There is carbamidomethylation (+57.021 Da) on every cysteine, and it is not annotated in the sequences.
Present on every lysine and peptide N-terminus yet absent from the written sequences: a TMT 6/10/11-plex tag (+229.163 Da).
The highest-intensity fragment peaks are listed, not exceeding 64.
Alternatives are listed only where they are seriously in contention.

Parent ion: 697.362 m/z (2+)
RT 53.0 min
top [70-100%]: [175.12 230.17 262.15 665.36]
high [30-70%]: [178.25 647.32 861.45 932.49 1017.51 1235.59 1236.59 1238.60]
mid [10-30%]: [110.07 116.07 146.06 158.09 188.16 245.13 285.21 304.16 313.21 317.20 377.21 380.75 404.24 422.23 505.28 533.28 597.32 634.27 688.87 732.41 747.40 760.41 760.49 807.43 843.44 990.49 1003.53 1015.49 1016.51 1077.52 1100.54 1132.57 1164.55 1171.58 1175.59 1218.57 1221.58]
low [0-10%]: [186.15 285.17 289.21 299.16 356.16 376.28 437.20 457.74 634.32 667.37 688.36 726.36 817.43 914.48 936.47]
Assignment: SSENLTAAESR
Confidence: 99%
Formula: C53[13C]4H97N16[15N]O23; Cleavages seen: 10 of 10; Protein: Flagellin (Dhaf_4189, B8FTV4); Organism: Desulfitobacterium hafniense; Termini: one end was not made by the enzyme; Stretches of unproven order: none
Annotation: {"158.09": "y1-NH3", "175.12": "y1", "230.17": "cleaved tag", "245.13": "y2-NH3", "262.15": "y2", "289.21": "a1", "317.20": "b1", "404.24": "b2", "422.23": "y8-H2O 2+", "505.28": "a3", "533.28": "b3", "634.32": "y6", "647.32": "b4", "688.36": "parent-H2O 2+", "732.41": "a5", "747.40": "y7", "760.41": "b5", "843.44": "b6-H2O", "861.45": "b6", "914.48": "b7-H2O", "932.49": "b7", "990.49": "y9", "1003.53": "b8", "1077.52": "y10", "1132.57": "b9"}

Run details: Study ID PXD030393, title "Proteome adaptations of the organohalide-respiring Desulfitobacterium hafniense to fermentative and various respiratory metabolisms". The sample comes from Desulfitobacterium hafniense DCB-2. The sample: strain: DCB-2; material: cells; extract: OFF-Gel peptide fraction; fraction: 02. The protease here was trypsin. Data were collected with HCD fragmentation on Orbitrap Fusion Lumos.